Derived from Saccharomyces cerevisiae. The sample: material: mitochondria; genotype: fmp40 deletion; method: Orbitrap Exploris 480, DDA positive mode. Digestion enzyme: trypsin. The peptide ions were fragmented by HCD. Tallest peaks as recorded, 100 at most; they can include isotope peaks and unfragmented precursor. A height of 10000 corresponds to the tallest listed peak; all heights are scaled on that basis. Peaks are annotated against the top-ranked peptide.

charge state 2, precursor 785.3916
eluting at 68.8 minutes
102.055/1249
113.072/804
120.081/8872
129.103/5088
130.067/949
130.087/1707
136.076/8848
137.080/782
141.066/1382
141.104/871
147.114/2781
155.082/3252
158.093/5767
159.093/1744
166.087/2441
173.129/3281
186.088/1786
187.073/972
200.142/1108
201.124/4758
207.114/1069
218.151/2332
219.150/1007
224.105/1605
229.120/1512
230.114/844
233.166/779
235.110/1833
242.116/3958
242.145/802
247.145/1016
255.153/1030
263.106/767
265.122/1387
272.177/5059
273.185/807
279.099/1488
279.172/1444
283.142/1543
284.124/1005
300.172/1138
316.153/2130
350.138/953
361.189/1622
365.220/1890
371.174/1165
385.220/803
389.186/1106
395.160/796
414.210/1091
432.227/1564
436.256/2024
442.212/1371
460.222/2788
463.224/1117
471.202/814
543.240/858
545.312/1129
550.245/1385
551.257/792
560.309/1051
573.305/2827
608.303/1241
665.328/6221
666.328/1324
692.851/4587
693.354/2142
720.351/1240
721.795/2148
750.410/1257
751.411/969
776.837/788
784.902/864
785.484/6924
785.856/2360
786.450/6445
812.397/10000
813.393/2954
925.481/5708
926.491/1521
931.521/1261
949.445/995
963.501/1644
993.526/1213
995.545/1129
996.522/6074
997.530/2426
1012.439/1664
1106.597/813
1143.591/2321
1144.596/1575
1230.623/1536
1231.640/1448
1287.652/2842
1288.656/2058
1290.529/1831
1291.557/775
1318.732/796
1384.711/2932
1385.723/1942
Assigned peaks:
- 147.114: y1 +K
- 218.151: y2 +A
- 365.220: y3 +F
- 436.256: y4 +A
- 608.303: y6 +GN(deam)
- 665.328: y7 +G
- 812.397: y8 +F
- 925.481: y9 +L
- 996.522: y10 +A
- 1143.591: y11 +F
- 1230.623: y12 +S
- 1287.652: y13 +G
- 1384.711: y14 +P
- 692.851: y14^2
- 186.088: b2 +NA
- 283.142: b3 +P
- 129.103: y1-18
- 130.087: y1-17
- 200.142: y2-18
- 201.124: y2-17
- 158.093: a2
- 155.082: PG internal
- 187.073: N(deam)A internal
- 207.114: SF-28 internal
- 224.105: PGS-18 internal
- 235.110: SF internal
- 242.116: PGS internal
- 389.186: PGSF internal
- 460.222: PGSFA internal
- 573.305: PGSFAL internal
- 120.081: F immonium
- 666.328: y7 iso1
- 693.354: y14^2 iso1
- 813.393: y8 iso1
- 926.491: y9 iso1
- 997.530: y10 iso1
- 1144.596: y11 iso1
- 1288.656: y13 iso1
- 1385.723: y14 iso1
Ranking:
1. NAPGSFALFGGN(deam)AFAK | secure
Mods: deamidation on N12
Formula: C73H104N18O21
Precursor error: +4.0 ppm
Explained intensity: 55%
Bond coverage: 13 of 15
Precursor neutral mass: 1568.769 Da